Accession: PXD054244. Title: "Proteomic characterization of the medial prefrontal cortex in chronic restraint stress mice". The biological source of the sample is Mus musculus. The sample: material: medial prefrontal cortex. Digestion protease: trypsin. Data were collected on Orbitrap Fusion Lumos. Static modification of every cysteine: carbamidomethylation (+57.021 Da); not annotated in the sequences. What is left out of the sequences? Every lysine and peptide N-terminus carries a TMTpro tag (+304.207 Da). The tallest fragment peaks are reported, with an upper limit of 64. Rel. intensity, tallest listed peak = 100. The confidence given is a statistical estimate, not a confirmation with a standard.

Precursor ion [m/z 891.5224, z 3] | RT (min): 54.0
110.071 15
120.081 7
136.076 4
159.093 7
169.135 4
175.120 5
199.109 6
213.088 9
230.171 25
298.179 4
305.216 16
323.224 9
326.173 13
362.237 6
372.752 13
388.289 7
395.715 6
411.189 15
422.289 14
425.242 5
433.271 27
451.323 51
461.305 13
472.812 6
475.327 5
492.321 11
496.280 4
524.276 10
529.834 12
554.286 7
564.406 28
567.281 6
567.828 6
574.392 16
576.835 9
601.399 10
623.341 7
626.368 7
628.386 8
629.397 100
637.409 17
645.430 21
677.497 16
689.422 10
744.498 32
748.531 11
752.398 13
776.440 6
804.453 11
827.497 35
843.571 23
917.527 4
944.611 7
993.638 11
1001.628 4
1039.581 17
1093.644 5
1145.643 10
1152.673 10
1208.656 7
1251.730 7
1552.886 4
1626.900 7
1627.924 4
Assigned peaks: VPT internal at 298.179, tag ion at 305.216, PDL internal at 326.173, PTPD internal at 411.189, PDLV internal at 425.242, b1 at 433.271, y1 at 451.323, PTPDL internal at 524.276, PDLVE internal at 554.286, y2 at 564.406, a3 at 601.399, PTPDLV internal at 623.341, b3 at 629.397, y3 at 677.497, y4 at 748.531, b5 at 827.497, y7 at 993.638, b7 at 1039.581, b8 at 1152.673, b9 at 1251.730
Top hit: QPVPTPDLVEAEVGSTALLK
Conf.: secure
Mass error: +6.0 ppm; Backbone bonds with an ion: 11 of 19; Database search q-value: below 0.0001; Species: Mus musculus